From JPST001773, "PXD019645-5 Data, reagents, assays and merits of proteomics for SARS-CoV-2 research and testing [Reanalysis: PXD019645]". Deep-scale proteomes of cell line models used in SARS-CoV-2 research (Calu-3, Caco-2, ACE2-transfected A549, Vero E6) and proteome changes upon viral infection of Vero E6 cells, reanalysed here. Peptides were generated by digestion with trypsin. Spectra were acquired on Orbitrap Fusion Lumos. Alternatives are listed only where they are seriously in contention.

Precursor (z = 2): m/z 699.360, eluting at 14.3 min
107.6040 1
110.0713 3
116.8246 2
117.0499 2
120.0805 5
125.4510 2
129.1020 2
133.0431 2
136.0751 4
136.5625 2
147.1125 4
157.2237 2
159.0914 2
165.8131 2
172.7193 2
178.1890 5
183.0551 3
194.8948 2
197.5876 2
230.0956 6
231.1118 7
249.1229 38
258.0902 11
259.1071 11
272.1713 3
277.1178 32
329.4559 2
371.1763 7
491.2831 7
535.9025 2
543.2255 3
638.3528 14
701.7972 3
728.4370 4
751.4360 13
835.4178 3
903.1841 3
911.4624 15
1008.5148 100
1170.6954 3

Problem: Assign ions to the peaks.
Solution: 147.1125 = y1, 491.2831 = y5, 638.3528 = y6, 751.4360 = y7, 911.4624 = y8, 1008.5148 = y9, 277.1178 = b2, 129.1020 = y1-H2O, 259.1071 = b2-H2O, 249.1229 = a2, 230.0956 = int PC(cam)-CO, 258.0902 = int PC(cam), 371.1763 = int IPC(cam), 120.0805 = immonium F, 133.0431 = immonium C(cam)

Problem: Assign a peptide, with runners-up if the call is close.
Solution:
#1 EFIPC(cam)IFSSGIK - confident, 99%

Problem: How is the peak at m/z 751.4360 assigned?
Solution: m/z 751.4360 represents y7, namely the last 7 residues (IFSSGIK), charge 1+.